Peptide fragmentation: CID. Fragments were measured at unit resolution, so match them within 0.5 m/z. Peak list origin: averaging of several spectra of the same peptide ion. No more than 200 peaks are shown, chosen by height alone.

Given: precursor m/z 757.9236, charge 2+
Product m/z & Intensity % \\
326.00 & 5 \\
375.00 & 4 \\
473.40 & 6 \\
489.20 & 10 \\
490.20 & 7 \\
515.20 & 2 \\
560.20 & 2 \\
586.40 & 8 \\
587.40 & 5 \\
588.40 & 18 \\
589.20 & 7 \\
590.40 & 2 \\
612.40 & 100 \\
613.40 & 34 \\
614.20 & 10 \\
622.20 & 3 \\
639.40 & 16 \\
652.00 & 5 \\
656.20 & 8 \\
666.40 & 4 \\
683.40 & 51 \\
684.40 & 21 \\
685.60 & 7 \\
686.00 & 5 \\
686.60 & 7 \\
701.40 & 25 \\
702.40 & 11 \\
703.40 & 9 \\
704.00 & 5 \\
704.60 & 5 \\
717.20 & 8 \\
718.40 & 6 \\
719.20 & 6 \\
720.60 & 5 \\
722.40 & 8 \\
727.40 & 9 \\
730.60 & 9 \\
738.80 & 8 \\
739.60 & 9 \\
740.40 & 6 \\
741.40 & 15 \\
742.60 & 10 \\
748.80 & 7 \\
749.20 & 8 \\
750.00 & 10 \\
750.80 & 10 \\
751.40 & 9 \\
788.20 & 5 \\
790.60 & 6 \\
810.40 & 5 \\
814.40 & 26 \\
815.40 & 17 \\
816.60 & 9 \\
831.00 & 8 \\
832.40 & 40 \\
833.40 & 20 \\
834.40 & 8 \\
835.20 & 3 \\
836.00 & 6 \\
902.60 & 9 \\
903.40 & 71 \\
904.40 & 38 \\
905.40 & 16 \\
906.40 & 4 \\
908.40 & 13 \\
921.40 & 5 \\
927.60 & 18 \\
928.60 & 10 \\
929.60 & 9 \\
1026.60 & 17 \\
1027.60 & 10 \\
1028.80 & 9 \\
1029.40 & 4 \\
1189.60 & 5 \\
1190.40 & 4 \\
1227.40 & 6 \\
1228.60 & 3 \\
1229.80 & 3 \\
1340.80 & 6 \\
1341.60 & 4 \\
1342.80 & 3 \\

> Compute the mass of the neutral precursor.
1513.833 Da [(m/z − 1.00728) × 2].

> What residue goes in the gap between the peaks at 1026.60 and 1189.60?
The two peaks differ by 163.00; this matches tyrosine (Y), residue mass 163.06.

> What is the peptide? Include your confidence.
1. DPLYVLMAPNLLR	high

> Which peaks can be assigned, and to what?
489.20 b(4), 515.20 y(4), 560.20 a(5), 588.40 b(5), 612.40 y(5), 613.40 y(5) isotope, 652.00 y(11)++, 666.40 y(6)-NH3, 683.40 y(6), 684.40 y(6) isotope, 701.40 b(6), 702.40 b(6) isotope, 749.20 p-H2O++, 814.40 y(7), 815.40 y(7) isotope, 832.40 b(7), 833.40 b(7) isotope, 903.40 b(8), 904.40 b(8) isotope, 927.60 y(8), 928.60 y(8) isotope, 1026.60 y(9), 1027.60 y(9) isotope, 1189.60 y(10), 1190.40 y(10) isotope, 1340.80 b(12)

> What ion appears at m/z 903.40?
That peak, m/z 903.40, is b(8): the first 8 residues (DPLYVLMA), charge 1+.